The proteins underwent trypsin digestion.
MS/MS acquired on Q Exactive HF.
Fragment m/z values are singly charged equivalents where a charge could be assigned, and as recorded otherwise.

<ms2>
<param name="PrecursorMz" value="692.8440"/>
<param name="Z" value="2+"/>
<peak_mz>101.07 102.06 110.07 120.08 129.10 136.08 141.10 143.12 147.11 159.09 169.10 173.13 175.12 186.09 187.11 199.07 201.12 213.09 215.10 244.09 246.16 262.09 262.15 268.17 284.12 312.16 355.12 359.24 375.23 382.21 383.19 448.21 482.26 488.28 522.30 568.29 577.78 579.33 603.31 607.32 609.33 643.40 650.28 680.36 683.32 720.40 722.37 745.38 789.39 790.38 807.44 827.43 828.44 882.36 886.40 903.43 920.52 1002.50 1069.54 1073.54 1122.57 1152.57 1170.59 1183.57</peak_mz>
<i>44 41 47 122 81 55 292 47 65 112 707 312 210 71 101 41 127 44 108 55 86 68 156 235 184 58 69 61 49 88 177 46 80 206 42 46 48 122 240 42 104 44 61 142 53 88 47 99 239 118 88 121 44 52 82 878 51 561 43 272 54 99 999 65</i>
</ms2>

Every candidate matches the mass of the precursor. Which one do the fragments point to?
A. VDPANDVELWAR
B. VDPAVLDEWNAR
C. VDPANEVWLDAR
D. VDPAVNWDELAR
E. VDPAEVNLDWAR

Answer: D
Matched ions (b and y): 8 for A, 10 for B, 8 for C, 14 for D and 8 for E.

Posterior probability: 0.99
Peak labels: 1170.59: y10+, 903.43: y7+, 169.10: int PA, 1002.50: y8+, 141.10: int PA-CO, 1073.54: y9+, 603.31: y5+, 789.39: y6+, 268.17: int PAV, 175.12: y1+, 488.28: y4+, 284.12: int DPA, 383.19: b4+, 159.09: imm W, 215.10: b2+, 187.11: a2+, 1152.57: y10-H2O+, 382.21: int PAVN, 246.16: y2+, 886.40: y7-NH3+, 482.26: b5+, 359.24: y3+, 312.16: b3+, 683.32: int PAVNWD, 568.29: int PAVNW, 213.09: int DP, 102.06: imm E